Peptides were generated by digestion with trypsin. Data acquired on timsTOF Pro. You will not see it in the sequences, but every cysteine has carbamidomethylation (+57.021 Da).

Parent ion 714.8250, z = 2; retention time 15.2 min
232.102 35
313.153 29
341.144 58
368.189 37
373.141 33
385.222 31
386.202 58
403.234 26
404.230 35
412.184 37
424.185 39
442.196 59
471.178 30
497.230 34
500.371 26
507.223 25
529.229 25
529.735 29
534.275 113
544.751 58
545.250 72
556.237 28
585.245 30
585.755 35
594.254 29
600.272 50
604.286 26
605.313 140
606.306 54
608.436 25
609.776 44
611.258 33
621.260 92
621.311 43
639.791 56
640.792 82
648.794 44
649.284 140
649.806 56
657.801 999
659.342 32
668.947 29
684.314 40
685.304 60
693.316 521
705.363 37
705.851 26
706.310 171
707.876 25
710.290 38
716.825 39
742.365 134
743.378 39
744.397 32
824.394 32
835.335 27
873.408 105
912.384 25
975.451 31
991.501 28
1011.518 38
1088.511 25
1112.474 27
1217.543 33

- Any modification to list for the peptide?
  Yes. On the peptide: carbamylation on the N-terminus.

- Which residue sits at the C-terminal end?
  Residue: lysine (K).

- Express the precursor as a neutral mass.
  From (m/z − 1.00728) × 2 we get 1427.635 Da.

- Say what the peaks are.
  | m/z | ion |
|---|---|
| 313.153 | a3 |
| 341.144 | b3 |
| 385.222 | y3-H2O |
| 386.202 | y3-NH3 |
| 403.234 | y3 |
| 442.196 | int(PENT) |
| 534.275 | y4 |
| 544.751 | y9^2 |
| 545.250 | y9^2 13C |
| 556.237 | b5 |
| 600.272 | y10-H2O^2 |
| 605.313 | y5 |
| 648.794 | y11-H2O^2 |
| 649.284 | y11-NH3^2 |
| 657.801 | y11^2 |
| 706.310 | p-NH3^2 |
| 710.290 | int(PENTMH) |
| 742.365 | y6 |
| 873.408 | y7 |
| 1088.511 | y9 |
| 1217.543 | y10 |

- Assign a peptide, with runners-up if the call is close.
  (+43.01)-APENTMHAMQQK
Assignment confidence: 90%
Could also be: none

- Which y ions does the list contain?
  y3, y4, y5, y6, y7, y9, y10 and y11.

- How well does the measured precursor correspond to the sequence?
  The m/z should be 714.8216 in theory, so the error is +4.8 ppm.